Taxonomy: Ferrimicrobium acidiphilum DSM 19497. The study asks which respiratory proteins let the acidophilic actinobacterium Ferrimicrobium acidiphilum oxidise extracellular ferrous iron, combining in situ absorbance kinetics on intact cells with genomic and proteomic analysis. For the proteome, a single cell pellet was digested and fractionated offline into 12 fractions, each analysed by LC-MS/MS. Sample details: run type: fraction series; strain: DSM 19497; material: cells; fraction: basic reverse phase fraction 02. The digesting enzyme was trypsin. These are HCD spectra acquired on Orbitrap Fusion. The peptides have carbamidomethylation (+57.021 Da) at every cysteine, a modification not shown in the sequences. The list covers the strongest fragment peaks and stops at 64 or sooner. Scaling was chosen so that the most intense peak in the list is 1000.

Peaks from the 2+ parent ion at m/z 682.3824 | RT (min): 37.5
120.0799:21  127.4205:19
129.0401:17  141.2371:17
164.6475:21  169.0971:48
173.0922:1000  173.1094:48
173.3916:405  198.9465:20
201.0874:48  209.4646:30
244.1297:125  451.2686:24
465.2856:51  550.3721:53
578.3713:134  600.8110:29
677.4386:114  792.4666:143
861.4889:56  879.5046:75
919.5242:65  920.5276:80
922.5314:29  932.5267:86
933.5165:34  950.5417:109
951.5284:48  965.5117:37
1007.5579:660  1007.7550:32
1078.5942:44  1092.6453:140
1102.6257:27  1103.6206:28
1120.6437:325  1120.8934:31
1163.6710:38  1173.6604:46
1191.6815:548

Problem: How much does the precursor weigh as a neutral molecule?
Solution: Taking the proton mass 1.00728 off the m/z and then multiplying by 2 gives 1362.750 Da.

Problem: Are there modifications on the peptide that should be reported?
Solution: No modifications to list.

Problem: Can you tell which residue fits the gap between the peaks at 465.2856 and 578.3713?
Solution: For a gap of 113.0857, the match is leucine or isoleucine (L/I), with residue mass 113.0841.

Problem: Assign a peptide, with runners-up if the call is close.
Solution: LLTHLVDSAGLAPG (99%)

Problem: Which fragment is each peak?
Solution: 173.0922 [y2 +PG]; 244.1297 [y3 +A]; 465.2856 [b4]; 578.3713 [b5 +L]; 677.4386 [b6 +V]; 792.4666 [b7 +D]; 879.5046 [b8 +S]; 950.5417 [b9 +A]; 1007.5579 [b10 +G]; 1120.6437 [b11 +L]; 1191.6815 [b12 +A]; 861.4889 [b8-H2O]; 932.5267 [b9-H2O]; 1102.6257 [b11-H2O]; 1173.6604 [b12-H2O]; 550.3721 [a5]; 1092.6453 [a11]; 169.0971 [int. AP]; 451.2686 [int. THLV]; 1103.6206 [b11-H2O M+1]